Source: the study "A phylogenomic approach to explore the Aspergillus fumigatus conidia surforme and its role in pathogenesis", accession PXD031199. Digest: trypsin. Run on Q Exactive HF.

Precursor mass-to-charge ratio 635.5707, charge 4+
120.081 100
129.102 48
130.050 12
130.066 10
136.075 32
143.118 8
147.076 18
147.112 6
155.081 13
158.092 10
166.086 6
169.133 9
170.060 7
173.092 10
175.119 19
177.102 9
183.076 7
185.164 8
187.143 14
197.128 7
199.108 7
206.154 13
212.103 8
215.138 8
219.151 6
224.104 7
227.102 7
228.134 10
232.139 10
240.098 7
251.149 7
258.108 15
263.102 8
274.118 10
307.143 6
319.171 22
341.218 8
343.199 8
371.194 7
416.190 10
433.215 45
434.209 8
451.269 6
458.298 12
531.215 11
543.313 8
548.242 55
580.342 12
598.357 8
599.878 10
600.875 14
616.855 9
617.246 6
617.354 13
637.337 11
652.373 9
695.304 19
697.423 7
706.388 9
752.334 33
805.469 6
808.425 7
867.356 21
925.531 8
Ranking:
- EAGLKVVIDLHGAPGSQN(+0.98)GFDNSGR, 90%
Monoisotopic mass: 2538.2463 Da | Precursor mass error: +2.9 ppm | Share of listed intensity explained: 57% | Source protein: Probable glucan 1,3-beta-glucosidase A (exgA, Q4WK60) | Position in protein: 146-170 | Neutral mass: 2538.254 Da
Assignments: 120.08: immonium F | 548.24: y5 | 433.22: y4 | 752.33: y7 | 319.17: y3 | 867.36: y8 | 695.30: y6 | 175.12: y1 | 258.11: b3 | 155.08: internal-PG | 617.35: b12^2+i | 580.34: b6-H2O | 531.22: y5-NH3 | 158.09: y1-NH3 | 416.19: y4-NH3 | 232.14: y2 | 173.09: a2 | 652.37: b13^2 | 616.86: b12^2 | 263.10: internal-FD | 598.36: b6 | 343.20: a4 | 925.53: b9 | 240.10: b3-H2O | 183.08: b2-H2O | 371.19: b4 | 251.15: internal-LH | 697.42: b7